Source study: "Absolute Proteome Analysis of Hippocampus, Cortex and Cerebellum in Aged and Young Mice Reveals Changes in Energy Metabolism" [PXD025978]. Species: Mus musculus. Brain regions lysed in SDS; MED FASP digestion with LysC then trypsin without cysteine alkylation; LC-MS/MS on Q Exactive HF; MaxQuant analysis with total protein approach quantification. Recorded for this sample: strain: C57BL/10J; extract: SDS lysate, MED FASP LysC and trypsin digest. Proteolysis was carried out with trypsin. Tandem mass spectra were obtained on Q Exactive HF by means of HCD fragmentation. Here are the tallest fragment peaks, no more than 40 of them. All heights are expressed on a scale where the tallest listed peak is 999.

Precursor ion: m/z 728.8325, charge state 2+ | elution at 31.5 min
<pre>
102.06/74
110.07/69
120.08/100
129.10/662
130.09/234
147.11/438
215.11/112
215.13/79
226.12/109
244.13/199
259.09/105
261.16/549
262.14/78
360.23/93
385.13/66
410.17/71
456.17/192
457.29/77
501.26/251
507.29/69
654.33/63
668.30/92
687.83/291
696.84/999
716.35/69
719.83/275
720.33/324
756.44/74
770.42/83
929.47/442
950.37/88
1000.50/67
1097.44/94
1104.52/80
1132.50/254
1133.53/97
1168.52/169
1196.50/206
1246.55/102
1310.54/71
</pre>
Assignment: EEEM(+15.99)RQMFVNK
Certainty: 55%
Runners-up: EEEMRQM(+15.99)FVNK, probability 45%
Positional isomers that this scan does not fully resolve.
Source protein: Septin-8 (Septin8, Q8CHH9); Position in protein: 341-351; Protein's organism: Mus musculus; Measured neutral mass: 1455.650 Da
Assignments (top candidate):
ion	m/z
a1	102.06
F immonium	120.08
y1-H2O	129.10
y1-NH3	130.09
y1	147.11
y2-NH3	244.13
b2	259.09
y2	261.16
y3	360.23
b6(2+)	410.17
y4	507.29
prec-CH4SO(2+)	696.84
prec-H2O(2+)	719.83
prec-NH3(2+)	720.33
b7	950.37
b8	1097.44
b9-CH4SO	1132.50
b9	1196.50
b10-CH4SO	1246.55
b10	1310.54